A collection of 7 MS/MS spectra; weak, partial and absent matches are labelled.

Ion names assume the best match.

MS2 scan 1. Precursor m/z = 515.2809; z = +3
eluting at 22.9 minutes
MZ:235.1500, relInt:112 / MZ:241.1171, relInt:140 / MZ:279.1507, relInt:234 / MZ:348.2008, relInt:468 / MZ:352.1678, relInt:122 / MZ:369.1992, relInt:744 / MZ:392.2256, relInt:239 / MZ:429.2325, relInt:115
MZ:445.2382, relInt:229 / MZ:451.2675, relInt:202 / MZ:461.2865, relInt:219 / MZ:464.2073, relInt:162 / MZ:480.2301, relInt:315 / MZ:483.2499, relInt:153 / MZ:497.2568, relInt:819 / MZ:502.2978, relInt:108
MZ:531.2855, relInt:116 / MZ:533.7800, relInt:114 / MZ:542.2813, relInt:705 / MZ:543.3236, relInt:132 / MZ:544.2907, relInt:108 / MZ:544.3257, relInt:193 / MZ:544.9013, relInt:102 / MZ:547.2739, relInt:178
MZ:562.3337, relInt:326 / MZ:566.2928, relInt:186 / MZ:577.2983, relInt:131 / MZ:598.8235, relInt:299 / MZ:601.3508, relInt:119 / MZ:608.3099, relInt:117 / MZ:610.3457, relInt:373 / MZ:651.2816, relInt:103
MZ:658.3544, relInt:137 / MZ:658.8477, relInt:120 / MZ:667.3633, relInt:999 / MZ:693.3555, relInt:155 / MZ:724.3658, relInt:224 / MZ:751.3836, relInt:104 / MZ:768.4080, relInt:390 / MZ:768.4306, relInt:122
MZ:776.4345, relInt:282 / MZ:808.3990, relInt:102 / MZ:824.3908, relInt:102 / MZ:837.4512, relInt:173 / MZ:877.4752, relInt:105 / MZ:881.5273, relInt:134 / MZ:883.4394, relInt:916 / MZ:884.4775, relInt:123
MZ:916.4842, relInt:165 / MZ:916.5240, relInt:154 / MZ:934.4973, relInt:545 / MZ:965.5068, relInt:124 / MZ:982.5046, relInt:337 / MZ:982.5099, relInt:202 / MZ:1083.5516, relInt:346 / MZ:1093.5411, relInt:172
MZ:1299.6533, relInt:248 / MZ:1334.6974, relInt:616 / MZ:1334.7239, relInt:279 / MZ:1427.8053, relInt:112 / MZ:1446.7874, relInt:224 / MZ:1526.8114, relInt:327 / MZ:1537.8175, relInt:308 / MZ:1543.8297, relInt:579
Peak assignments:
348.2008: b3
352.1678: y3-NH3
369.1992: y3
429.2325: internal-LTVD
445.2382: y12 3+
451.2675: internal-HLTV
461.2865: b4
480.2301: y4-NH3
497.2568: y4
542.2813: y10 2+
544.3257: b5-H2O
562.3337: b5
598.8235: y11 2+
610.3457: y5
658.3544: y12-H2O 2+
667.3633: y6
751.3836: y7-NH3
768.4080: y7
776.4345: b7
877.4752: b8
883.4394: y8
916.4842: b9-H2O
934.4973: b9
982.5046: y9
1083.5516: y10
1446.7874: y13
1543.8297: parent
Leading candidate: PIHLTVDTGLQHGR, 99%
Modified residues: none; Matched intensity: 62%; Specificity: one end was not made by the enzyme

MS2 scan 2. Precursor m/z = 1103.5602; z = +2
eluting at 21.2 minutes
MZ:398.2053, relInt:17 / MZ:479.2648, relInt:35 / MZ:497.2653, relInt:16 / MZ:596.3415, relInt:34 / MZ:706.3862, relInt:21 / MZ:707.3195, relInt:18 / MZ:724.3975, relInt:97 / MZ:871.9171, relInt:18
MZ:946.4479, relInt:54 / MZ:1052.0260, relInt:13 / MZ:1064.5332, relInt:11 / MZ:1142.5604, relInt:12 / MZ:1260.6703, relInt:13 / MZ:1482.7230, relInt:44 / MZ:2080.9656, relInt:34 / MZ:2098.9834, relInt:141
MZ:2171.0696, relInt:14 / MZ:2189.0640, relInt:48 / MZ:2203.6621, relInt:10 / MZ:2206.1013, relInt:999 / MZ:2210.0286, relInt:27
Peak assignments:
398.2053: b5
479.2648: b6-H2O
497.2653: b6
596.3415: b7
706.3862: b8-H2O
707.3195: y6
724.3975: b8
946.4479: y9
1064.5332: b11
1142.5604: y11
1260.6703: b13
1482.7230: y14
2206.1013: parent
Leading candidate: PAAASVVQPENPVPAAQDTTDK, 90%
Modified residues: none; Matched intensity: 82%

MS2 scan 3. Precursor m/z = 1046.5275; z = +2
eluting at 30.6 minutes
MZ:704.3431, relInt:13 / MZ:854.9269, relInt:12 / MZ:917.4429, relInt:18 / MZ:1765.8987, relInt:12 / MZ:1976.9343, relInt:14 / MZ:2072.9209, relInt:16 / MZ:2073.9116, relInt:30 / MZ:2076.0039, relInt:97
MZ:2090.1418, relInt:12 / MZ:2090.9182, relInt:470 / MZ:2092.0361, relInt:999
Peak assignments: none
Leading candidate: no reliable match

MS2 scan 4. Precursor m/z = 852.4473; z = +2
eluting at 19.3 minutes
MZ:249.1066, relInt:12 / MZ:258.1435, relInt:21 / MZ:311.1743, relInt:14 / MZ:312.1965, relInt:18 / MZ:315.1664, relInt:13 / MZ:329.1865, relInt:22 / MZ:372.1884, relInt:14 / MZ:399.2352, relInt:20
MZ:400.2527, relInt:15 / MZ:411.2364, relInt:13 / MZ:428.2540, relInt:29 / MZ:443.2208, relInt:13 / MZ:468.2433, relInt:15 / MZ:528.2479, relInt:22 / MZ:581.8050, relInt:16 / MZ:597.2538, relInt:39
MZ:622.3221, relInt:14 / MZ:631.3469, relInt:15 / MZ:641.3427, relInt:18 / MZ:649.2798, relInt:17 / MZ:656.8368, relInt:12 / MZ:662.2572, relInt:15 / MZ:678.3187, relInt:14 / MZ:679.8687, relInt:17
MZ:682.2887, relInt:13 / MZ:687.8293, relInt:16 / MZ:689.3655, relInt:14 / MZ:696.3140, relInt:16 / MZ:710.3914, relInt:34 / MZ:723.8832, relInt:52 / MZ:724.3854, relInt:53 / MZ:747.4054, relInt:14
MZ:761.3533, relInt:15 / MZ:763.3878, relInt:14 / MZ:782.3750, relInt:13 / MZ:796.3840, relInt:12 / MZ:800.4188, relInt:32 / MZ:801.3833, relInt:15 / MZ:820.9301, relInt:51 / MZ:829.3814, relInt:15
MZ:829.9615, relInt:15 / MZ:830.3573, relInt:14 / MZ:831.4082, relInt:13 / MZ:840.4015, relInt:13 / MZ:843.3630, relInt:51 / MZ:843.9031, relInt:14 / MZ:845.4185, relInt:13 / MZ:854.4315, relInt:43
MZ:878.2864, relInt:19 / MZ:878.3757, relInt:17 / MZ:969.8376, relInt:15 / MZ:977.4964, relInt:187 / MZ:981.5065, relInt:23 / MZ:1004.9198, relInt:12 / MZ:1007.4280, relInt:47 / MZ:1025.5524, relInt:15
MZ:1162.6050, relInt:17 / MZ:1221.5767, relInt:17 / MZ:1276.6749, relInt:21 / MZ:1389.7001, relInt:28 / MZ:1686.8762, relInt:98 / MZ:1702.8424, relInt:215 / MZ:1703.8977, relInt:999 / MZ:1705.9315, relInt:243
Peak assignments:
258.1435: b3
311.1743: b4-H2O
315.1664: y3-H2O
329.1865: b4
400.2527: a5
428.2540: b5
581.8050: y10 2+
710.3914: b7-NH3
723.8832: y13 2+
724.3854: y13 2+ isotope
977.4964: y9
1162.6050: y10
1276.6749: y11
1703.8977: parent
Leading candidate: TGVAVNK[Carbamidomethyl]PAEFTVDAK, 40% / something else, 60%

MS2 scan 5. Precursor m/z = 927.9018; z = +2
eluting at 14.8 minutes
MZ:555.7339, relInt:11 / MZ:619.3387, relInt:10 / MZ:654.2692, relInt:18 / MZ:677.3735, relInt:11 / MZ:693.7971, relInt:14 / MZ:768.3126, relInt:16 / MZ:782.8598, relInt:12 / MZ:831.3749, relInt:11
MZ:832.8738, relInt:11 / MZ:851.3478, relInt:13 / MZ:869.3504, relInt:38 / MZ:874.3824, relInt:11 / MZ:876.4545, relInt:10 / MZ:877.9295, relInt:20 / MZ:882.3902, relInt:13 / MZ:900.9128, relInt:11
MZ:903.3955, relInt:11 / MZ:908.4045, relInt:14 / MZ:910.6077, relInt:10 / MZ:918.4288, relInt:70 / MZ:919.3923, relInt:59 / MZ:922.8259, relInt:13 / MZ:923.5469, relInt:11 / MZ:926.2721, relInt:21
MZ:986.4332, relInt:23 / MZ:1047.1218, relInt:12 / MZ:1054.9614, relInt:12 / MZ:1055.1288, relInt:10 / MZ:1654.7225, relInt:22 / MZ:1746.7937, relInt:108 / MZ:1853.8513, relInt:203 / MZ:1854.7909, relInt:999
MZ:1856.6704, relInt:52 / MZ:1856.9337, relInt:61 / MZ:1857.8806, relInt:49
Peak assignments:
555.7339: b10 2+
654.2692: b5
768.3126: b6
851.3478: b7-H2O
869.3504: b7
919.3923: parent-NH3 2+
986.4332: y8
1654.7225: y13
1854.7909: parent
Leading candidate: AEH[Carbamidomethyl]C[Carbamidomethyl]VNTPGSFQC[Carbamidomethyl]YK, 35% / something else, 65%

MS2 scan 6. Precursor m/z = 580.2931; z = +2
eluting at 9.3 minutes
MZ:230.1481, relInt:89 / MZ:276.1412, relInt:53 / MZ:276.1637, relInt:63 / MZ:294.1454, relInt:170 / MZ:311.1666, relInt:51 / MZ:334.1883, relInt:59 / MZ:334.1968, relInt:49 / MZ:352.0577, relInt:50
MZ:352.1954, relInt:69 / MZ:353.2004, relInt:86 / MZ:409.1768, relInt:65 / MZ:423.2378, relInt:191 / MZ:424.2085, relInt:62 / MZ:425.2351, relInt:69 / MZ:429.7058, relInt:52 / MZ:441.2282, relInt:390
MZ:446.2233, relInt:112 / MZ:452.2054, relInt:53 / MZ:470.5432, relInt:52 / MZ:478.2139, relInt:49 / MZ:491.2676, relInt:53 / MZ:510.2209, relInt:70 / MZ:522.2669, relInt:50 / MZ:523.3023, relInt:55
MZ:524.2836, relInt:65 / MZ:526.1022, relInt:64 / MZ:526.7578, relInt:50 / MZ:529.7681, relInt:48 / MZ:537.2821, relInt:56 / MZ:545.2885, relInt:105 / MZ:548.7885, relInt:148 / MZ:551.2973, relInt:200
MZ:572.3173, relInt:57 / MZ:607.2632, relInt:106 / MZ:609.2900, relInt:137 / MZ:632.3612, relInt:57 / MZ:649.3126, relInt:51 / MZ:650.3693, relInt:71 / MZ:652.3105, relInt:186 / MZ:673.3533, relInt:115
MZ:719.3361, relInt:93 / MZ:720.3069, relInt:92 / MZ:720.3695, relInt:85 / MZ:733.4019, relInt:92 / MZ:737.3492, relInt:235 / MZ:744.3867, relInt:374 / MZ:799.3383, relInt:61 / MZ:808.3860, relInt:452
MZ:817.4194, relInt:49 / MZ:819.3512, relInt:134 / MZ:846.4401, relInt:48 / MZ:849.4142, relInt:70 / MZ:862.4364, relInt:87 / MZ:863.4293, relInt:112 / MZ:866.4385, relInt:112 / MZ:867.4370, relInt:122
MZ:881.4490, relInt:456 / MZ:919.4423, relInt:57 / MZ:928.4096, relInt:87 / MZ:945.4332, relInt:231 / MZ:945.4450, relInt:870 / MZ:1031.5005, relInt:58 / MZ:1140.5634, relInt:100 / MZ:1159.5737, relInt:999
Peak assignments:
230.1481: y2-CH4SO
294.1454: y2
334.1883: b3-H2O
352.1954: b3
409.1768: y3
423.2378: b4
446.2233: y4-CH4SO
510.2209: y4
523.3023: a5
529.7681: y9 2+
545.2885: y5-CH4SO
551.2973: b5
609.2900: y5
632.3612: b6-H2O
650.3693: b6
673.3533: y6-CH4SO
719.3361: y6-H2O
733.4019: b7-H2O
737.3492: y6
744.3867: y7-CH4SO
808.3860: y7
849.4142: b8-NH3
866.4385: b8
867.4370: b8 isotope
881.4490: y8-CH4SO
928.4096: y8-NH3
945.4450: y8
1159.5737: parent
Leading candidate: TLHAQVTDM[Oxidation]K, 99%
Modified residues: oxidation on M9; Matched intensity: 64%; Specificity: one end was not made by the enzyme

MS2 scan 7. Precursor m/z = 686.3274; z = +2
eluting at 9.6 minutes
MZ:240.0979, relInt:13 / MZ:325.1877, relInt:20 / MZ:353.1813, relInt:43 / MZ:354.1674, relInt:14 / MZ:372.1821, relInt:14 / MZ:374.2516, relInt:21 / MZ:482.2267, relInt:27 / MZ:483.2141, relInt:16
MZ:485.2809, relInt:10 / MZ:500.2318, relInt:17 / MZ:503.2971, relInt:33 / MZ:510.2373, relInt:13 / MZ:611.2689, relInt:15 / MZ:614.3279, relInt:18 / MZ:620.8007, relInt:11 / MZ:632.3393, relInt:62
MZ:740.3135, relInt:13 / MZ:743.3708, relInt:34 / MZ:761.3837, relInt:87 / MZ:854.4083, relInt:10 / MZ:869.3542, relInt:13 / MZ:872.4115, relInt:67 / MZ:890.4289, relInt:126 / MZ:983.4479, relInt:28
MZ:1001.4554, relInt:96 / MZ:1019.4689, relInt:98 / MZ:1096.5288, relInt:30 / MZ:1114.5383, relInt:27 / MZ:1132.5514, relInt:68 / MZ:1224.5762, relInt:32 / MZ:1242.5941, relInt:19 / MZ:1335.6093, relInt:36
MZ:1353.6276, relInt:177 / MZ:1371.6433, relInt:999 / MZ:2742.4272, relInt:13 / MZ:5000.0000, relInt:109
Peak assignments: none
Leading candidate: unassigned

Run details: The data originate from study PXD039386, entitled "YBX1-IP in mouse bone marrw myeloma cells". The sample originates from Mus musculus. Conditions of this sample: material: bone marrow myeloma cells; treatment: immunoprecipitation with anti-YBX1 antibody; extract: YBX1 immunoprecipitate, in-gel trypsin digest. Cleaved with trypsin. For these measurements the instrument was Q Exactive HF and fragmentation was done by CID.